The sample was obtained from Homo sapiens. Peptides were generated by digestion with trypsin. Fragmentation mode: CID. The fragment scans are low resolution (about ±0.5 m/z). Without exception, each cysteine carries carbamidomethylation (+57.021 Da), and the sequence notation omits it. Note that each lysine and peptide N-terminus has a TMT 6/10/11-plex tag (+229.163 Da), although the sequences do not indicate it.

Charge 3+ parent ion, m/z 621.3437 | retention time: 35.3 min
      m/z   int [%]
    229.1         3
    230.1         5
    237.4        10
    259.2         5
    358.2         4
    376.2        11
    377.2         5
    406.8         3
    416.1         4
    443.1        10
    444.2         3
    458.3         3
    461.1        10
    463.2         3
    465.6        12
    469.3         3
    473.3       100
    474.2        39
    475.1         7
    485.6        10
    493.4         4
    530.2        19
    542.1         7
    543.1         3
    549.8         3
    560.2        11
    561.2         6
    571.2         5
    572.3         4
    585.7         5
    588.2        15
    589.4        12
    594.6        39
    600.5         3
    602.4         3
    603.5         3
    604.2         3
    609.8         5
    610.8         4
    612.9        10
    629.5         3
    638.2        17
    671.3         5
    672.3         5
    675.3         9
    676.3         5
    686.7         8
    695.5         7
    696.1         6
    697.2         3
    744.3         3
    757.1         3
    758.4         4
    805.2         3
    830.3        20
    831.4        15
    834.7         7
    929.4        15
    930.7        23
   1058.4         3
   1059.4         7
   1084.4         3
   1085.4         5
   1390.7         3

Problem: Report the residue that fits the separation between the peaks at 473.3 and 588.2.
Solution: The separation is 114.9, consistent with aspartate (D) at residue mass 115.0.

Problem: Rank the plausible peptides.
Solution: ALSETVVEESDPK, secure, 99%

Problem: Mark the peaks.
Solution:
| m/z | ion |
|---|---|
| 237.4 | y2++ |
| 358.2 | y1-H2O |
| 376.2 | y1 |
| 406.8 | b6-H2O++ |
| 465.6 | b7++ |
| 473.3 | y2 |
| 474.2 | y2 13C |
| 530.2 | b8++ |
| 571.2 | y3-NH3 |
| 588.2 | y3 |
| 594.6 | b9++ |
| 638.2 | b10++ |
| 675.3 | y4 |
| 676.3 | y4 13C |
| 695.5 | b11++ |
| 830.3 | b6 |
| 929.4 | b7 |
| 1058.4 | b8 |